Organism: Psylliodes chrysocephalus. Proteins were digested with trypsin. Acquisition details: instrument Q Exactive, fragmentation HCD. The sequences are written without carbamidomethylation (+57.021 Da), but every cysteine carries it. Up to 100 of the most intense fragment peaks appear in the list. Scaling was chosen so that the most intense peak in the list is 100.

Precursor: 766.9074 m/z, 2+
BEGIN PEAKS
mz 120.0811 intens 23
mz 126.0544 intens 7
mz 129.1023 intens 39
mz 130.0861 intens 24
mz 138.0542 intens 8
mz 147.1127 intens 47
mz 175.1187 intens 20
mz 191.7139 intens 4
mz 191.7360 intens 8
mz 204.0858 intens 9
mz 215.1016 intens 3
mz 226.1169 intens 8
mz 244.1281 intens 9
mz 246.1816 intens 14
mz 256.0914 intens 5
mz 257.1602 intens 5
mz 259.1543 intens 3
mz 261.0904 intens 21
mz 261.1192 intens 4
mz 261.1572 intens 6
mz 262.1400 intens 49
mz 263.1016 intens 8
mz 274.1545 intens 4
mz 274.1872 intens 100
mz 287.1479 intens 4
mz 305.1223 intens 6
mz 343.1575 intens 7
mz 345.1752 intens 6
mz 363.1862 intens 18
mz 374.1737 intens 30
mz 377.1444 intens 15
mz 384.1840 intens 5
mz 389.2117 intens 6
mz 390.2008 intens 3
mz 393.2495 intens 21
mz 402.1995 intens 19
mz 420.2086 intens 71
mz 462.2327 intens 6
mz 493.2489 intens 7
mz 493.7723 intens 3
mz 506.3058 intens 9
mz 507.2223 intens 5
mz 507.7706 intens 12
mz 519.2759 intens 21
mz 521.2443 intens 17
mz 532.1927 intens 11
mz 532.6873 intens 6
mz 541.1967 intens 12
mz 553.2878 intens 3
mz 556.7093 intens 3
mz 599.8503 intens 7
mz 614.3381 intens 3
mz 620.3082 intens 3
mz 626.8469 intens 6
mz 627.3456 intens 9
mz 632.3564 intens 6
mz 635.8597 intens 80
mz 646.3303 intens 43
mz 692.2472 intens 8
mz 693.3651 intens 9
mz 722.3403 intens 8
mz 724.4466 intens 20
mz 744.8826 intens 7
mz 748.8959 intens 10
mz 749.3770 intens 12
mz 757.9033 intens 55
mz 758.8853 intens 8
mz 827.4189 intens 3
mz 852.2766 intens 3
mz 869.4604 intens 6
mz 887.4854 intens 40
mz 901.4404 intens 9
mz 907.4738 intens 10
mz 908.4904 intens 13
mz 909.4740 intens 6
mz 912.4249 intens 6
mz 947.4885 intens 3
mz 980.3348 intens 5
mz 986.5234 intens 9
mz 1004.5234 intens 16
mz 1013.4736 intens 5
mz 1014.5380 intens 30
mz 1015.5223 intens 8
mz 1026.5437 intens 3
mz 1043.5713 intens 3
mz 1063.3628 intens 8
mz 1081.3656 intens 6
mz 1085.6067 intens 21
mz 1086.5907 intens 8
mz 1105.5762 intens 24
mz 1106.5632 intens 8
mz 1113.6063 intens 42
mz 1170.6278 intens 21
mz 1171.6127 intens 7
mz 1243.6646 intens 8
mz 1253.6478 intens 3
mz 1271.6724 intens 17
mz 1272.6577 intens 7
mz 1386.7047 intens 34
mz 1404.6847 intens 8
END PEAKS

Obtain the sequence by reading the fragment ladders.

The precursor's neutral mass is 1531.800 Da, given m/z 766.9074 and charge 2+.

The y series is read from the C-terminus and starts from water plus a proton (19.018):
y1 147.1127: +128.0949 = K
y2 262.1400: +115.0273 = D
y3 363.1862: +101.0462 = T
y4 420.2086: +57.0224 = G
y5 519.2759: +99.0673 = V
y6 632.3564: +113.0805 = L/I
y ion 887.4854: +255.1290 = a gap of unknown composition
y ion 1043.5713: +156.0859 = R
Interval from the last y ion to the full peptide (MH+): 489.24 = a gap of unknown composition

b ladder as read from the N-terminus, with a proton (1.007) as the base:
b2 263.1016: +262.0943 = a gap (could be D + F, or M + M, in either order)
b3 377.1444: +114.0428 = N
b5 646.3303: +269.1859 = a gap (could be L/I + R, in either order)
b ion 901.4404: +255.1101 = a gap of unknown composition
b ion 1014.5380: +113.0976 = L/I
b ion 1113.6063: +99.0683 = V
b ion 1170.6278: +57.0215 = G
b ion 1271.6724: +101.0446 = T
b ion 1386.7047: +115.0323 = D
End of the b ladder to MH+ - H2O: 128.09 = K

Given the precursor mass, the b ion at 377.1444 and the y ion at 1043.5713 break bonds that are 113.10 apart: L/I

The steps fix <262.0943>NLR<255.1101>LVGTDK, where a mass stands for residues that they leave open. Read L as L or I.

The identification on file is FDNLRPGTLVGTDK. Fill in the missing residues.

262.0943 = FD (calculated 262.095)
255.1101 = PGT (calculated 255.122)
Total: 1531.799 Da calculated, 1531.800 Da from the precursor.

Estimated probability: 99%
Identified fragments: {"F immonium": 120.0811, "y1-H2O+": 129.1023, "y1-NH3+": 130.0861, "y1+": 147.1127, "y2-H2O+": 244.1281, "y2+": 262.1400, "b2+": 263.1016, "y3-H2O+": 345.1752, "y3+": 363.1862, "b3+": 377.1444, "y4-H2O+": 402.1995, "y4+": 420.2086, "b9++": 507.7706, "y5+": 519.2759, "y12-H2O++": 626.8469, "y12-H2O++ iso1": 627.3456, "y6+": 632.3564, "y12++": 635.8597, "b5+": 646.3303, "y13++": 693.3651, "precursor-H2O++": 757.9033, "y9-H2O+": 869.4604, "y9+": 887.4854, "b8+": 901.4404, "b9+": 1014.5380, "y10-NH3+": 1026.5437, "y10+": 1043.5713, "a10+": 1085.6067, "b10+": 1113.6063, "b11+": 1170.6278, "b12-H2O+": 1253.6478, "b12+": 1271.6724, "b13+": 1386.7047}